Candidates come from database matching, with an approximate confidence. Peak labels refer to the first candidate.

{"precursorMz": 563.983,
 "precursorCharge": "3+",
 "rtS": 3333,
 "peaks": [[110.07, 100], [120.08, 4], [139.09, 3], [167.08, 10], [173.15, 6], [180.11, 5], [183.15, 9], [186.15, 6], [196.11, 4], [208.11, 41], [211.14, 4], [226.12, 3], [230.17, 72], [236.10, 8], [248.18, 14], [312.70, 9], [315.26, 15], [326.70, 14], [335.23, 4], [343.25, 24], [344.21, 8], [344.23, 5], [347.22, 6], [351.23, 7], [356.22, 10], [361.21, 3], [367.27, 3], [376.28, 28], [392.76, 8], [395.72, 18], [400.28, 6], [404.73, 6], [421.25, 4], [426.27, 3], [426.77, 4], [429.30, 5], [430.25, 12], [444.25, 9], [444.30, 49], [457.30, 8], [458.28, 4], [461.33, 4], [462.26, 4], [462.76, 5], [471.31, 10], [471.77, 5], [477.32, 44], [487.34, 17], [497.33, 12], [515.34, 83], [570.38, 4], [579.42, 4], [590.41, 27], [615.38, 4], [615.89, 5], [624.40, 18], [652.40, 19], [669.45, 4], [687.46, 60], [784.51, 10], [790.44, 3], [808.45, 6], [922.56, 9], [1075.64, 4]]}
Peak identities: 376.28: y1, 477.32: y2, 590.41: y3, 687.46: y4, 344.23: y4++, 784.51: y5, 392.76: y5++, 343.25: b1, 444.30: b2, 515.34: b3, 652.40: b4, 326.70: b4++, 669.45: y4-H2O, 335.23: y4-H2O++, 497.33: b3-H2O, 361.21: b5-H3PO4++, 808.45: b6-H3PO4, 404.73: b6-H3PO4++, 315.26: a1, 487.34: a3, 624.40: a4, 183.15: int. PL-CO, 211.14: int. PL, 110.07: Imm-H, 230.17: cleaved tag
Proposed peptides:
#1 (+229.16)-ITAHS(+79.97)SPPLTK(+229.16) (0.70)
#2 (+229.16)-ITAHSS(+79.97)PPLTK(+229.16) (0.25)
Species: Homo sapiens; Neutral mass: 1688.927 Da

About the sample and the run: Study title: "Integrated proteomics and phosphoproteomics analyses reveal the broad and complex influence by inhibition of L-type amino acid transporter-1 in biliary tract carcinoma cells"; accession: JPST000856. The material is from Homo sapiens. Sample conditions: strain: HuCCT1; material: biliary tract cancer cells; extract: IMAC phosphopeptide enrichment. enzyme=trypsin. Data were collected on Q Exactive.